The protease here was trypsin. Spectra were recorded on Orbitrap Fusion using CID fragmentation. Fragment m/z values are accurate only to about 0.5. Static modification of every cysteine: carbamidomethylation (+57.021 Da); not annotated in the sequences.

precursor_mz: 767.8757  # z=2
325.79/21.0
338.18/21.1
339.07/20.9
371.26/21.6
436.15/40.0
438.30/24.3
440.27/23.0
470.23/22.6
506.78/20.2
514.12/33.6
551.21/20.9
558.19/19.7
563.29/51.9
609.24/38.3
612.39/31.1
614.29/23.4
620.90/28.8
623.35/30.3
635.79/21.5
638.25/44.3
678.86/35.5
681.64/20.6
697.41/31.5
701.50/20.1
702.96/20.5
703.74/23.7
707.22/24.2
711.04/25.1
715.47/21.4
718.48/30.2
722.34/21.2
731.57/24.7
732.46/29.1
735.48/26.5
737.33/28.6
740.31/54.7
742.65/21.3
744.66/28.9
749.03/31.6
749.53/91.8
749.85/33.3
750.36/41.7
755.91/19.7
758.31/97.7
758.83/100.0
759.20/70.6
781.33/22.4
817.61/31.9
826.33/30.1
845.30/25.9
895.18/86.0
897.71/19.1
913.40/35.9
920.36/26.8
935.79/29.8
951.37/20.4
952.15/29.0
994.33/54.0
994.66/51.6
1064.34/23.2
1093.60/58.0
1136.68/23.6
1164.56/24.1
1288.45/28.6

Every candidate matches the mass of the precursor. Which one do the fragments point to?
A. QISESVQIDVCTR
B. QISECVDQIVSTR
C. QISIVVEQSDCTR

Best fit: C
Matched b and y fragment ions: 2 for A, 1 for B and 8 for C.

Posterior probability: 99%
Fragment annotation: y3 +CTR = 436.15 | y4 +D = 551.21 | y5 +S = 638.25 | y7 +EQ = 895.18 | y8 +V = 994.33 | y9 +V = 1093.60 | y12²⁺ +ISI = 703.74 | precursor-H2O²⁺ = 758.83